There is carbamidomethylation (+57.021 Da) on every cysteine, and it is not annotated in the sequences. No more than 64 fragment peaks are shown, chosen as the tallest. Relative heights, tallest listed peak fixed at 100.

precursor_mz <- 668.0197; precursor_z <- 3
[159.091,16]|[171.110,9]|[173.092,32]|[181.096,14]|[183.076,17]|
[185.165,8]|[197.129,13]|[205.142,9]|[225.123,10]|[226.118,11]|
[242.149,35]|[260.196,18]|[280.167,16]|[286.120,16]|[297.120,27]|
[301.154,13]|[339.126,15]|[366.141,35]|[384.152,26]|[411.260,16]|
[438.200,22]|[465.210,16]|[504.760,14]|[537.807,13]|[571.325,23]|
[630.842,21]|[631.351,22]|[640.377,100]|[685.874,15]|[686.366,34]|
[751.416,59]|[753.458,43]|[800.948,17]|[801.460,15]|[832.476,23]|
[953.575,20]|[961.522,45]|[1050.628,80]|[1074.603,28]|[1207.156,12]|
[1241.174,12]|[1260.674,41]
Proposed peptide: EANSVLQWLESKEEVLK (fairly high)
Elemental formula: C89H144N22O30
Mass error: -2.3 ppm
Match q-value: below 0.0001
Protein: Microtubule-actin cross-linking factor 1, isoforms 1/2/3/4/5 (MACF1, Q9UPN3)
Residues: 4473-4489
Species: Homo sapiens
Fragment annotation: 159.091 Imm-W, 173.092 a(2), 183.076 b(2)-H2O, 242.149 internal LQ, 260.196 y(2), 297.120 b(3)-H2O, 384.152 b(4)-H2O, 537.807 y(9)^2, 630.842 y(10)^2, 685.874 y(11)-H2O^2, 686.366 y(11)-NH3^2, 751.416 y(12)^2, 800.948 y(13)^2, 832.476 y(7), 961.522 y(8), 1074.603 y(9), 1260.674 y(10)

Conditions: Sample organism: Homo sapiens. Digestion was done with trypsin. Which instrument? Orbitrap Fusion Lumos.